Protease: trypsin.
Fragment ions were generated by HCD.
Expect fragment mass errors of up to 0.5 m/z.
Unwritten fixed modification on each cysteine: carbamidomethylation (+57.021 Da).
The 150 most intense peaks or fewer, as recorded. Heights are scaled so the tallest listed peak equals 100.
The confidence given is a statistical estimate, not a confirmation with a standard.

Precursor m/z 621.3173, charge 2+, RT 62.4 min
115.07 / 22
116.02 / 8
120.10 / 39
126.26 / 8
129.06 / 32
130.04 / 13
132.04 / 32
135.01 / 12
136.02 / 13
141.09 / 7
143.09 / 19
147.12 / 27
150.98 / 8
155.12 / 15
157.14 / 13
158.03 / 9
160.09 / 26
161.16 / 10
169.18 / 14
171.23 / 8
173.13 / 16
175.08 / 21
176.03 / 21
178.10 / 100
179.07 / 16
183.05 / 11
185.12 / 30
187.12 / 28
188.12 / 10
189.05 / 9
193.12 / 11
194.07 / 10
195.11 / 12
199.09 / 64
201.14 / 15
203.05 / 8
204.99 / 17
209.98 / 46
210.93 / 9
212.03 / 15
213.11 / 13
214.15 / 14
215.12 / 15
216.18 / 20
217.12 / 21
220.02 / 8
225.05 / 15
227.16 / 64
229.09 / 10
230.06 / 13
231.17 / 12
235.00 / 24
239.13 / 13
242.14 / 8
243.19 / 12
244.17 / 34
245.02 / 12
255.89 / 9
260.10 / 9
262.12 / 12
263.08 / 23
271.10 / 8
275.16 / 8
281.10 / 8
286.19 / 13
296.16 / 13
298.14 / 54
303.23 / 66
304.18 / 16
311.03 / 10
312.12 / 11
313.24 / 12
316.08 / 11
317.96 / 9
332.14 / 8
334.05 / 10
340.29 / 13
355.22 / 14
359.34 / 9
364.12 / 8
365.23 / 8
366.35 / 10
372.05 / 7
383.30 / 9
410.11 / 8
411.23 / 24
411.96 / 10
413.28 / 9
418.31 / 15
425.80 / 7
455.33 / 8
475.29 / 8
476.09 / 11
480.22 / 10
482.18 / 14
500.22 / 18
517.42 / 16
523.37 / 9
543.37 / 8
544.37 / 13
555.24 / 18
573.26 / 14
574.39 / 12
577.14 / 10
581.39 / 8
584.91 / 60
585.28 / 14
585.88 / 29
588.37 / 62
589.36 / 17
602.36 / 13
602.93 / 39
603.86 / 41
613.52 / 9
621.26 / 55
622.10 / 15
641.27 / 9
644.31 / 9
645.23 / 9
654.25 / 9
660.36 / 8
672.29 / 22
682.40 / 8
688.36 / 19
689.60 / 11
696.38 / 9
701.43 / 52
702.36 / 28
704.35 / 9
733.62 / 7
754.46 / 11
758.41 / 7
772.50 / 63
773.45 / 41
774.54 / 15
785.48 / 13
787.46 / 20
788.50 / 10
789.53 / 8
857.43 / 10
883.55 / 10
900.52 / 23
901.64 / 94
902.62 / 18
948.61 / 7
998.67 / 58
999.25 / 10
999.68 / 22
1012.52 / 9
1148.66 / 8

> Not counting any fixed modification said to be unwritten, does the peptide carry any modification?
No, there is none to report.

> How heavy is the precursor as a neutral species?
That works out to 1240.620 Da: (m/z − 1.00728) × 2.

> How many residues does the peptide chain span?
Residue count: 12.

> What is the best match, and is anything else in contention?
GWPEALAVDGAR [0.99]

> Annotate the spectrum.
175.08 y(1), 303.23 y(3), 418.31 y(4), 517.42 y(5), 588.37 y(6), 701.43 y(7), 772.50 y(8), 901.64 y(9), 998.67 y(10), 244.17 b(2), 157.14 y(1)-H2O, 754.46 y(8)-H2O, 883.55 y(9)-H2O, 523.37 b(5)-H2O, 216.18 a(2), 313.24 a(3), 589.36 y(6) isotope, 702.36 y(7) isotope, 773.45 y(8) isotope, 902.62 y(9) isotope